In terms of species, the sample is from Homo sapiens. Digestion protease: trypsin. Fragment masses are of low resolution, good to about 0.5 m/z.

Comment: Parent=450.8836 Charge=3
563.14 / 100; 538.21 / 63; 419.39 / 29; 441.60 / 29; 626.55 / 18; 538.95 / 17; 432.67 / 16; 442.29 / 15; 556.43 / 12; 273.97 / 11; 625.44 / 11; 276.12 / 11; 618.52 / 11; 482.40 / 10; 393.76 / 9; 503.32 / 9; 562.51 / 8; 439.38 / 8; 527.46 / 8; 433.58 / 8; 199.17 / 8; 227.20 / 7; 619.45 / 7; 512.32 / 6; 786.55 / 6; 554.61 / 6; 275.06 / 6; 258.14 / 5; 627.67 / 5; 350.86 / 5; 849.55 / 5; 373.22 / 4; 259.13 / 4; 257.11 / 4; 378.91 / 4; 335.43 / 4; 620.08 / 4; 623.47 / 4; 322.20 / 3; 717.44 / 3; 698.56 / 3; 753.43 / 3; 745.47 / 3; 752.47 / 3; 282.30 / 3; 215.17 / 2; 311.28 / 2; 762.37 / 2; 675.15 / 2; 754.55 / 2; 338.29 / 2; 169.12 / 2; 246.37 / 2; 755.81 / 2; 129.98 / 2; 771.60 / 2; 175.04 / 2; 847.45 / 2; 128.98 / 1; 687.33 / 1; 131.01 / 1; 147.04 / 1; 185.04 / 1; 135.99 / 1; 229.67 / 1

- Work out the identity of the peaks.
  199.17: a2, 227.20: b2, 258.14: y2-H2O, 276.12: y2, 538.21: b9^2, 563.14: y9^2

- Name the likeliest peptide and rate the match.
  LIYNTHM(+15.99)ADEK - 0.95